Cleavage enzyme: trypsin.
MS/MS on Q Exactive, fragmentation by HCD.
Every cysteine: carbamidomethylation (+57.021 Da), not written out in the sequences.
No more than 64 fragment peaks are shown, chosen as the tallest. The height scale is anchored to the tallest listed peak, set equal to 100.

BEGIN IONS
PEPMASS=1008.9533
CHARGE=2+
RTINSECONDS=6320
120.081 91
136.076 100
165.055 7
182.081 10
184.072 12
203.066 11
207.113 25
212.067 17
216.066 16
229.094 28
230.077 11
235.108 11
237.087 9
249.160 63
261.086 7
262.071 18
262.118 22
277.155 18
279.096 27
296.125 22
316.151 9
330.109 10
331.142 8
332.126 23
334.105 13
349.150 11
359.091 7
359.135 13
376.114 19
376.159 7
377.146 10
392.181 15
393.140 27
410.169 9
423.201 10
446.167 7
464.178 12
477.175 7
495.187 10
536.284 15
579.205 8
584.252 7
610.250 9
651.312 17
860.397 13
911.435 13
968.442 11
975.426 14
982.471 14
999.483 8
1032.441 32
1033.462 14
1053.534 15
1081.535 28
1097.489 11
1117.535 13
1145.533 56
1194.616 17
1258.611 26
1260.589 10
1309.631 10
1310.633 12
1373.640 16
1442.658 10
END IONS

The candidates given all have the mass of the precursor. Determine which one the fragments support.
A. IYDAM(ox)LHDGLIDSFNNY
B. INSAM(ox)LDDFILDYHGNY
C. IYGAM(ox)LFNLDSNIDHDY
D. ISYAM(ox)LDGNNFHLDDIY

Answer A: IYDAM(ox)LHDGLIDSFNNY. Matched fragment ions of the b and y series: 12 for A, 2 for B, 2 for C and 1 for D.

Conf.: very strong
Explained peaks: 182.081 = y1, 296.125 = y2, 410.169 = y3, 277.155 = b2, 392.181 = b3, 610.250 = b5, 860.397 = b7, 975.426 = b8, 1032.441 = b9, 1145.533 = b10, 1258.611 = b11, 1373.640 = b12, 279.096 = y2-NH3, 393.140 = y3-NH3, 968.442 = y8-NH3, 1081.535 = b10-CH4SO, 1194.616 = b11-CH4SO, 1442.658 = b13-H2O, 249.160 = a2, 1117.535 = a10, 203.066 = DS internal, 207.113 = SF-CO internal, 229.094 = NN internal, 235.108 = SF internal, 262.118 = FN internal, 316.151 = IDS internal, 331.142 = SFN-H2O internal, 334.105 = DAM(ox) internal, 349.150 = SFN internal, 376.159 = FNN internal, 423.201 = LHDG internal, 464.178 = DSFN internal, 120.081 = imm(F), 136.076 = imm(Y)